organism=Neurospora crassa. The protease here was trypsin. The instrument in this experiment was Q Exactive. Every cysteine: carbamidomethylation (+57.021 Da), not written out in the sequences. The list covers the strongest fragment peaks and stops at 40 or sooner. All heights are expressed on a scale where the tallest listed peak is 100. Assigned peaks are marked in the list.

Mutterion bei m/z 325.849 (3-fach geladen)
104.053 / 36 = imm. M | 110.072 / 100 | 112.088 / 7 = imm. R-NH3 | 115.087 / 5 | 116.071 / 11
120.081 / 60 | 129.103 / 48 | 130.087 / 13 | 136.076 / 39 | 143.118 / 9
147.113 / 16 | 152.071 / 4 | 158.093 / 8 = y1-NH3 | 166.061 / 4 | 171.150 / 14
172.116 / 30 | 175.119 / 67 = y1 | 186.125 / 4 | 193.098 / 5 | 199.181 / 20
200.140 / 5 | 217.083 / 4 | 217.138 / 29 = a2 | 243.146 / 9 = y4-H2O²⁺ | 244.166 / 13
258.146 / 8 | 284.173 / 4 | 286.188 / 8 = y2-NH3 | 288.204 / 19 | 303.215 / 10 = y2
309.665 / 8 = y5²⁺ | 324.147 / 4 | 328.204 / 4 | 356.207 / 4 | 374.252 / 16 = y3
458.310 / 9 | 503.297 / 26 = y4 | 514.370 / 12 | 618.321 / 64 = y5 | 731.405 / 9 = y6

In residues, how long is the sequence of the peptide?
8 residues in total.

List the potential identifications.
#1 MIIDEAKR (prob. 99%)

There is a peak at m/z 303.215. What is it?
The signal at m/z 303.215 is annotated y2: the last 2 residues (KR), charge 1+.

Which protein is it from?
T-complex protein 1 subunit epsilon (NCU03980, Q7RXK1), residues 398 to 405.